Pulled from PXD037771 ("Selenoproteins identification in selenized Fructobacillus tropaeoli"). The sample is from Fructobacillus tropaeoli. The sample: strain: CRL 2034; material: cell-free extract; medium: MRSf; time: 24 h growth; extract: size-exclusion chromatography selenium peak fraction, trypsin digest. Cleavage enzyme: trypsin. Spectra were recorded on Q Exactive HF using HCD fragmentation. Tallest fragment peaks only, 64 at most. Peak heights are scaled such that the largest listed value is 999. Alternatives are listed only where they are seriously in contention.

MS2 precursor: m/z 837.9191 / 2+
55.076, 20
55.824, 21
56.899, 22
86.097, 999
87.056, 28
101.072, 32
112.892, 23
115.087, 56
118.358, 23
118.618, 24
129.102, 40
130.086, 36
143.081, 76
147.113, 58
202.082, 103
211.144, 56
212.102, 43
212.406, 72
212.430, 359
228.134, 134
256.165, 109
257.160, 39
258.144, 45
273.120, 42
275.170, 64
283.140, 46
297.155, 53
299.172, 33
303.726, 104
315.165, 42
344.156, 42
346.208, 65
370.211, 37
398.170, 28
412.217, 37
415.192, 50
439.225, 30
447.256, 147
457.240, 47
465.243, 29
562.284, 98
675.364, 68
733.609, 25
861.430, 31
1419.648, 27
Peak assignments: imm L/I 86.10; imm N 87.06; imm Q 101.07; a2 115.09; y1-H2O 129.10; y1-NH3 130.09; b2 143.08; y1 147.11; int NS 202.08; int IN 228.13; b3 256.17; y2-H2O 257.16; y2-NH3 258.14; int NSA 273.12; y2 275.17; int INS-H2O 297.16; int AIN 299.17; int INS 315.17; y3 346.21; b4 370.21; b5-H2O 439.23; y4 447.26; b5 457.24; y5 562.28; y6 675.36; y8 861.43
Candidates, best first:
1) AAINSATNAADIDTAQK, probability 0.99
Precursor error: +1.0 ppm | Intensity explained: 70% | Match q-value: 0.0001 | Source protein: Exopolysaccharide export protein/domain GumC/Wzc1 (GumC) (R53137_KAKDMLNK_00104, A0ABN9YNG7) | Residues: 3507-3523 | Precursor neutral mass: 1673.824 Da | Stretches of unproven order: A6-A9, A10-D11